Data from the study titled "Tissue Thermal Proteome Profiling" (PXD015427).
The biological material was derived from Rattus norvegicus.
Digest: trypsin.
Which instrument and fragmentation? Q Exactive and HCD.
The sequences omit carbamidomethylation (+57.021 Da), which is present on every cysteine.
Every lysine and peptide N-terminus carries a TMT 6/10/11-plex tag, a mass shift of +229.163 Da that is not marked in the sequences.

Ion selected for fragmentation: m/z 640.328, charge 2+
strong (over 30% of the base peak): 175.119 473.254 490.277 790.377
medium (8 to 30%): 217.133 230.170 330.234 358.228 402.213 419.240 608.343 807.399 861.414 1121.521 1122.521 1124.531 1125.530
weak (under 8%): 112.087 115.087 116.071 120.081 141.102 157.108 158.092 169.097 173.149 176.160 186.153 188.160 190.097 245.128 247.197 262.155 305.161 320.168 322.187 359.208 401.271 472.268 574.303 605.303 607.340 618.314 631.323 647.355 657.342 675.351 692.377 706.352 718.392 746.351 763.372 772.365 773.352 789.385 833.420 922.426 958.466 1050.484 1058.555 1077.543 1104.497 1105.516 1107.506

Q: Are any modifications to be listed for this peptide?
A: No, nothing to report.

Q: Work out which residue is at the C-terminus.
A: Arginine, i.e. R.

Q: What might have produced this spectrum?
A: QDTTDAPFR
Probability correct: 99%

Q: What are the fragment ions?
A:
R-NH3 immonium 112.09
F immonium 120.08
int. AP-CO 141.10
y1-H2O 157.11
y1-NH3 158.09
int. AP 169.10
y1 175.12
int. PF-CO 217.13
cleaved tag 230.17
int. PF 245.13
y2-NH3 305.16
y2 322.19
a1 330.23
b1 358.23
y3-NH3 402.21
y3 419.24
y4-H2O 472.27
b2 473.25
y4 490.28
b3 574.30
y5 605.30
precursor-H2O++ 631.32
a4 647.36
b4-H2O 657.34
b4 675.35
y6 706.35
b5-H2O 772.37
b5-NH3 773.35
y7-H2O 789.39
b5 790.38
y7 807.40
a6 833.42
b6 861.41
y8 922.43
b7 958.47

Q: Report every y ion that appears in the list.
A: y1, y2, y3, y4, y5, y6, y7 and y8.

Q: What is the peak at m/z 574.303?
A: The peak at m/z 574.303 is b3: the first 3 residues (QDT), charge 1+.

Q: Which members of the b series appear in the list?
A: b1, b2, b3, b4, b5, b6 and b7.